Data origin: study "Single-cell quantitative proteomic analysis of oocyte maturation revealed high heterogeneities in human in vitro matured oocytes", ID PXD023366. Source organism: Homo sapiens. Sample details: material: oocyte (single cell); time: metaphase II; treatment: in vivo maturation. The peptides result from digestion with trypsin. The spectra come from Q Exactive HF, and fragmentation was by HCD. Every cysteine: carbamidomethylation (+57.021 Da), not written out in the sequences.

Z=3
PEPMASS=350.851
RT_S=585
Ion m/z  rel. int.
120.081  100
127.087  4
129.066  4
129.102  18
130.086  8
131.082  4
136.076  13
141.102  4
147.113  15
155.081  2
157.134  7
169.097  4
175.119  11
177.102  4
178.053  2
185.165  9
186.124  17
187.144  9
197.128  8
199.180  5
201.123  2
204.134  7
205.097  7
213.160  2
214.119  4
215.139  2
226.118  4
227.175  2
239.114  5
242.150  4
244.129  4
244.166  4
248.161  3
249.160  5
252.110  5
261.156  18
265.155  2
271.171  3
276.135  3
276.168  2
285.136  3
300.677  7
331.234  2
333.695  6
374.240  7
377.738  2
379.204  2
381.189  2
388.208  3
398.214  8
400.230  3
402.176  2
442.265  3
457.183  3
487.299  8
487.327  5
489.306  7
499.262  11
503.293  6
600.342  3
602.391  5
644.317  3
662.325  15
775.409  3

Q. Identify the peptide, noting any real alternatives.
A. FGALYTHNK (high, 99%)

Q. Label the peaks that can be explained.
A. 120.08 = imm F; 129.07 = int(GA); 129.10 = y1-H2O; 130.09 = y1-NH3; 131.08 = y2(2+); 136.08 = imm Y; 147.11 = y1; 177.10 = a2; 205.10 = b2; 239.11 = int(TH); 242.15 = int(GAL); 244.13 = y2-NH3; 252.11 = int(HN); 261.16 = y2; 276.14 = b3; 379.20 = y6-H2O(2+); 381.19 = y3-NH3; 388.21 = y6(2+); 398.21 = y3; 402.18 = int(YTH); 499.26 = y4; 644.32 = y5-H2O; 662.33 = y5; 775.41 = y6

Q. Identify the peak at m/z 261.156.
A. m/z 261.156 is y2: the last 2 residues (NK), charge 1+.